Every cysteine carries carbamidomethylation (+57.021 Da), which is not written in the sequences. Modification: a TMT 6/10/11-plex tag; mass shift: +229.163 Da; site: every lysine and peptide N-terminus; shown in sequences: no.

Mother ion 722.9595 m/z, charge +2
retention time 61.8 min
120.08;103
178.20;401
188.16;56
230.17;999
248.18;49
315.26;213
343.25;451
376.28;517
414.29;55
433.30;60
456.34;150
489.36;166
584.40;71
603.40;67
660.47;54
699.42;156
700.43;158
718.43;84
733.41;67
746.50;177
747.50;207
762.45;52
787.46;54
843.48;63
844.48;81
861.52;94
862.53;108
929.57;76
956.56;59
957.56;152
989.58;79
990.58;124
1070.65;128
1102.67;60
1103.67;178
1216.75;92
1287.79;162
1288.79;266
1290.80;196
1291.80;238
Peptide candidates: {"LIQDSGLLK": "99%"}
Modifications: only the fixed ones | Formula: C60[13C]8H119N13[15N]2O18 | Calculated monoisotopic mass: 1443.9067 Da | Mass error: -1.5 ppm | Intensity explained: 50% | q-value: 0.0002 | From protein: Stabilin-2 (Stab2, Q8R4U0) | Taxon: Mus musculus | Observed mass: 1443.904 Da | Residues the ladder does not order: S5-G6
Ions assigned: intact tag 230.17, y1 376.28, b1 343.25, a1 315.26, y5 746.50, y2 489.36, b4 699.42, b2 456.34, y6 861.52, y7 989.58, b3 584.40, b6 843.48, y8 1102.67, b7 956.56

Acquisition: Species of origin: Mus musculus. The sample: run type: fraction series; material: liver; genotype: Hlcs floxed; time: 24 h fasted; tmt mix: eGFP-injected control and iCre-injected Hlcs liver knockout; fraction: 11. For digestion, trypsin was used. The mass spectrometer used was Orbitrap Fusion Lumos, with HCD as the fragmentation method.